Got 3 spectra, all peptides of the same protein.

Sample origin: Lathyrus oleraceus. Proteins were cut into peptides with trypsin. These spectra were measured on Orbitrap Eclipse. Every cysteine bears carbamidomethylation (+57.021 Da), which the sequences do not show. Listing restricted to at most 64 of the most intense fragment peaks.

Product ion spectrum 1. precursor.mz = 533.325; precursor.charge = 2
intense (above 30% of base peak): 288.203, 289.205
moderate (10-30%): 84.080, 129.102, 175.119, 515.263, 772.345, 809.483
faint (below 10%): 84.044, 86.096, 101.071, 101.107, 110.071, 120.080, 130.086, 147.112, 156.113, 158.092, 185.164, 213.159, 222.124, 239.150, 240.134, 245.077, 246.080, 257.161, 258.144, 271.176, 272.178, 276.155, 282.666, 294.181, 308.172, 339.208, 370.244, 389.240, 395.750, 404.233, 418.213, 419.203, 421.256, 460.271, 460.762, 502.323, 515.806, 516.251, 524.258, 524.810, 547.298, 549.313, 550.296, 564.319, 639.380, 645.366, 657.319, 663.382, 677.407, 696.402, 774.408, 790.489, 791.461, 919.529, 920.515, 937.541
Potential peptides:
1. KQLGHLLEK (confident)
Peak annotations:
84.080 imm. K-NH3
129.102 y_1-H2O
809.483 y_7
147.112 y_1
86.096 imm. L/I
130.086 y_1-NH3
696.402 y_6
258.144 y_2-H2O
240.134 b_2-NH3
920.515 y_8-NH3
524.810 precursor-NH3 2+
937.541 y_8
919.529 b_8
276.155 y_2
421.256 int. LGHL
308.172 int. LGH
564.319 b_5
677.407 b_6
460.271 b_8 2+
389.240 y_3
84.044 imm. E-H2O
239.150 b_2-H2O
790.489 b_7
460.762 y_8-NH3 2+
502.323 y_4
110.071 imm. H
101.071 imm. Q
257.161 b_2
339.208 b_6 2+
395.750 b_7 2+
547.298 b_5-NH3
639.380 y_5
101.107 a_1
370.244 b_3
282.666 b_5 2+

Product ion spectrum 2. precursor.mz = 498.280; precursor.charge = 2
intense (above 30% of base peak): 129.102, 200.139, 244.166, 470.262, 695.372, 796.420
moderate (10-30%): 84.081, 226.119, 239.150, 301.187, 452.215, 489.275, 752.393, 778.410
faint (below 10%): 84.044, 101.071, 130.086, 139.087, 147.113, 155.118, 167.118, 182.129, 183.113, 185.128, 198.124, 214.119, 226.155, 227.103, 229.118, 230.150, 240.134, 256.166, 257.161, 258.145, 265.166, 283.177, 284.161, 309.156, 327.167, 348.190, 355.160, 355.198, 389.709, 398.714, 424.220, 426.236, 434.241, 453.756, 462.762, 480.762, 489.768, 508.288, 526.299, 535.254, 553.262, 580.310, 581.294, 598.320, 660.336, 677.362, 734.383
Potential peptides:
1. AKTPQPEPK (confident)
Peak annotations:
129.102 y_1-H2O
695.372 y_6
796.420 y_7
200.139 b_2
470.262 y_4
244.166 y_2
489.275 precursor-H2O 2+
301.187 b_3
778.410 y_7-H2O
452.215 int. PQPE
226.119 int. PQ
84.081 imm. K-NH3
752.393 b_7
734.383 b_7-H2O
283.177 b_3-H2O
348.190 y_6 2+
226.155 y_2-H2O
462.762 y_8 2+
581.294 y_5-NH3
398.714 y_7 2+
183.113 b_2-NH3
389.709 y_7-H2O 2+
598.320 y_5
580.310 y_5-H2O
227.103 int. PE
309.156 int. TPQ-H2O
147.113 y_1
453.756 y_8-H2O 2+
84.044 imm. E-H2O
182.129 b_2-H2O
526.299 b_5
508.288 b_5-H2O
284.161 b_3-NH3
355.198 y_3-H2O
230.150 int. KT
424.220 int. TPQP
130.086 y_1-NH3
355.160 int. QPE
677.362 y_6-H2O
489.768 precursor-NH3 2+
101.071 imm. Q
327.167 int. TPQ
198.124 int. PQ-CO

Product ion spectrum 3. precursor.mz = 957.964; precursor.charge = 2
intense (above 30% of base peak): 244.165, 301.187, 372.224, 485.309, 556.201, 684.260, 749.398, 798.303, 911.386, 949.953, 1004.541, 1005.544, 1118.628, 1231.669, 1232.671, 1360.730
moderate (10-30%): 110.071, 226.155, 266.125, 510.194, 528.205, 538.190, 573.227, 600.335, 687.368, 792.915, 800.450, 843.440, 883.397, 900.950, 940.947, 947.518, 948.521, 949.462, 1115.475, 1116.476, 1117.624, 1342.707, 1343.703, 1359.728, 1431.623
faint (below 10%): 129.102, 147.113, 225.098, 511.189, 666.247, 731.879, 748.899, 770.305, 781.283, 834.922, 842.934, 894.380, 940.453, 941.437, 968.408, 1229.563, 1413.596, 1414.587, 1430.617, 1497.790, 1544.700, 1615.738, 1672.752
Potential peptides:
1. DDTSHQNIGFLSDIAGPK (confident)
Peak annotations:
1004.541 y_10
301.187 y_3
372.224 y_4
684.260 b_6
798.303 b_7
911.386 b_8
244.165 y_2
556.201 b_5
1231.669 y_12
485.309 y_5
110.071 imm. H
1343.703 y_13-NH3 isotope
528.205 a_5
1342.707 y_13-NH3
687.368 y_7
1117.624 y_11
538.190 b_5-H2O
800.450 y_8
1359.728 y_13
266.125 int. HQ
883.397 a_8
947.518 y_9
226.155 y_2-H2O
1115.475 b_10
600.335 y_6
748.899 y_14 2+
968.408 b_9
129.102 y_1-H2O
225.098 int. SH
1414.587 b_13-NH3 isotope
147.113 y_1
1430.617 b_13
666.247 b_6-H2O
770.305 a_7
1413.596 b_13-NH3
842.934 y_16 2+

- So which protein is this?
  Phosphate transporter (KIW84_043429, A0A9D5AUP7, Pisum sativum).

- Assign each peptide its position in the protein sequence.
  KQLGHLLEK (404-412), AKTPQPEPK (413-421), DDTSHQNIGFLSDIAGPK (422-439).

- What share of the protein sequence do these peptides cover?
  The peptides include 36 of the 615 residues of the protein (6%).